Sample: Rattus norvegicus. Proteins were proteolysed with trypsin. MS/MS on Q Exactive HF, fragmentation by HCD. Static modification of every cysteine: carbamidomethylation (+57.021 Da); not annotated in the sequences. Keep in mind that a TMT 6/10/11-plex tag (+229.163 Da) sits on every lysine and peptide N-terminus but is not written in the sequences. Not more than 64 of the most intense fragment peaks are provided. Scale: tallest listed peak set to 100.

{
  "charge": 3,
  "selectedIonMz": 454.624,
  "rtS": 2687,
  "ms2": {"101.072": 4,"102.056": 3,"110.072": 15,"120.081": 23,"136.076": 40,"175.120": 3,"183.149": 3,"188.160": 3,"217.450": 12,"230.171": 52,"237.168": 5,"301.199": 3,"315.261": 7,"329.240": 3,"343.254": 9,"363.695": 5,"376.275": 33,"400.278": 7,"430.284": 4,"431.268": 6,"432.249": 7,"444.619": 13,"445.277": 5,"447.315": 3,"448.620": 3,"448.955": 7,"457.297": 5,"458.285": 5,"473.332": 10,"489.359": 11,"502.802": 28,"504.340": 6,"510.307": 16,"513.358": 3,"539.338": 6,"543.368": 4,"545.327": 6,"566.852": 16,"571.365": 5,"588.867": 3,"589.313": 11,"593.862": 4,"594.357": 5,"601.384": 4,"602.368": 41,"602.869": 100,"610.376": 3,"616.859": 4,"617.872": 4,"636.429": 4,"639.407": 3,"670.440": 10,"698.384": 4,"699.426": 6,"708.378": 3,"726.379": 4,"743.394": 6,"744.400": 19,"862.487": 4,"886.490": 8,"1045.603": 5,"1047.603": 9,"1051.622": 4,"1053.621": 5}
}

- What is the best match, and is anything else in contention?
  LIGFTPGAK, 98%

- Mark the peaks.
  {"376.275": "y(1) +K", "447.315": "y(2) +A", "504.340": "y(3) +G", "601.384": "y(4) +P", "301.199": "y(4)^2+", "510.307": "y(8)^2+", "343.254": "b(1) +L", "513.358": "b(3) +IG", "430.284": "y(2)-NH3", "315.261": "a(1)", "448.620": "precursor-H2O^3+", "448.955": "precursor-NH3^3+", "120.081": "imm. F", "230.171": "tag ion"}

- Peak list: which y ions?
  y1, y2, y3, y4 and y8.

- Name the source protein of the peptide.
  Transmembrane protein 94 (Tmem94, A0A8I6AA40), residues 694 to 702 (not unique: other genes encoding it, 1).